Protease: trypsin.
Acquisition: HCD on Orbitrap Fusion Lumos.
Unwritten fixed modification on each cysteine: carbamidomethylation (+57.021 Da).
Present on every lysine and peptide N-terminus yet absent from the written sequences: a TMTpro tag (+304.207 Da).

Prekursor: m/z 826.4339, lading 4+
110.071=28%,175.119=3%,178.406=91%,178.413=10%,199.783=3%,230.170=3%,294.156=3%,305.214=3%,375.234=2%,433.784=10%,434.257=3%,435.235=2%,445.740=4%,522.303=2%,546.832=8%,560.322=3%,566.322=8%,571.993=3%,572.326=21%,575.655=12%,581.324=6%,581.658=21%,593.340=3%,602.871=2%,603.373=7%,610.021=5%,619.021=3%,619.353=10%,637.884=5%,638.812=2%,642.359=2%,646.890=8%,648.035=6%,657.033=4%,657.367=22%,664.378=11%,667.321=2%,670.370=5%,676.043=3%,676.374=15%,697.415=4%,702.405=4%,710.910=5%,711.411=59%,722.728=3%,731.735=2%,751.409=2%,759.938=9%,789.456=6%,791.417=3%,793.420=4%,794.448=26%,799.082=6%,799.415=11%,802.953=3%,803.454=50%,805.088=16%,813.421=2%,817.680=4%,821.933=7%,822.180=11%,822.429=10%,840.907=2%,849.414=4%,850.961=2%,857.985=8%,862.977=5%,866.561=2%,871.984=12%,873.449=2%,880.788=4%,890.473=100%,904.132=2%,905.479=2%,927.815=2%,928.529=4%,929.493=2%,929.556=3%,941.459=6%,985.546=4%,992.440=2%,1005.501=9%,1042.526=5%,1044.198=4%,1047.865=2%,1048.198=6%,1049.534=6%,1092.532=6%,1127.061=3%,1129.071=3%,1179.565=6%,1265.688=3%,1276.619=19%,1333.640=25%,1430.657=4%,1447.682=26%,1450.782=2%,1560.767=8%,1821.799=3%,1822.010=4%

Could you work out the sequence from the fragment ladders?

Neutral precursor mass: 3301.706 Da, from m/z 826.4339 at charge 4+.

Series: y; read from: C-terminus; start: water plus a proton (19.018):
y1 175.119: +156.101 = R
y3 375.234: +200.115 = tentatively L/I + S, or T + V, order unknown
y4 522.303: +147.069 = F
y5 593.340: +71.037 = A
y6 664.378: +71.038 = A
y7 793.420: +129.042 = E
y8 890.473: +97.053 = P
y9 1005.501: +115.028 = D
y10 1092.532: +87.031 = S
y11 1179.565: +87.033 = S
y12 1276.619: +97.054 = P
y13 1333.640: +57.021 = G
y14 1447.682: +114.042 = N
y15 1560.767: +113.085 = L/I
What is left from the last y ion to MH+: 1741.95 = a gap, not read here

Here is the b series, read from the N-terminus and starting from a proton (1.007):
b1 434.257: +433.250 = E with the terminal +304.21
b2 866.561: +432.304 = K(+304.21)

The complement of y 1560.767 lies 876.39 from b 866.561: a gap, not read here

Putting the steps together: EK[gap 876.39]LNGPSSDPEAAF[gap 200.115]R. This is not a full sequence. Leu and Ile weigh the same, so both are written L.

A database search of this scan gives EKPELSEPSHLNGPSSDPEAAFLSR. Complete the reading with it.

876.39 Da is PELSEPSH, whose residues add up to 876.398.
200.115 Da is LS, whose residues add up to 200.116.
Total: 3301.708 Da calculated, 3301.706 Da from the precursor.

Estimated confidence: 0.99
What each peak is:
| m/z | ion |
|---|---|
| 110.071 | H immonium |
| 175.119 | y(1) |
| 305.214 | tag ion |
| 375.234 | y(3) |
| 433.784 | b(2)²⁺ |
| 434.257 | b(1) |
| 435.235 | PSHL internal |
| 445.740 | y(8)²⁺ |
| 522.303 | y(4) |
| 546.832 | b(4)²⁺ |
| 581.658 | b(10)³⁺ |
| 593.340 | y(5) |
| 603.373 | b(5)²⁺ |
| 619.353 | b(11)³⁺ |
| 637.884 | b(6)-H2O²⁺ |
| 638.812 | y(12)²⁺ |
| 646.890 | b(6)²⁺ |
| 657.367 | b(12)³⁺ |
| 664.378 | y(6) |
| 667.321 | y(13)²⁺ |
| 676.374 | b(13)³⁺ |
| 702.405 | b(7)-H2O²⁺ |
| 711.411 | b(7)²⁺ |
| 759.938 | b(8)²⁺ |
| 793.420 | y(7) |
| 794.448 | b(9)-H2O²⁺ |
| 803.454 | b(9)²⁺ |
| 805.088 | b(17)³⁺ |
| 821.933 | precursor-H2O⁴⁺ |
| 822.180 | precursor-NH3⁴⁺ |
| 822.429 | precursor-NH3⁴⁺ iso1 |
| 840.907 | y(16)-NH3²⁺ |
| 849.414 | y(16)²⁺ |
| 862.977 | b(10)-H2O²⁺ |
| 866.561 | b(2) |
| 871.984 | b(10)²⁺ |
| 873.449 | y(8)-NH3 |
| 890.473 | y(8) |
| 904.132 | b(20)³⁺ |
| 927.815 | b(21)³⁺ |
| 928.529 | b(11)²⁺ |
| 941.459 | y(18)²⁺ |
| 985.546 | b(12)²⁺ |
| 1005.501 | y(9) |
| 1092.532 | y(10) |
| 1179.565 | y(11) |
| 1276.619 | y(12) |
| 1333.640 | y(13) |
| 1430.657 | y(14)-NH3 |
| 1447.682 | y(14) |
| 1560.767 | y(15) |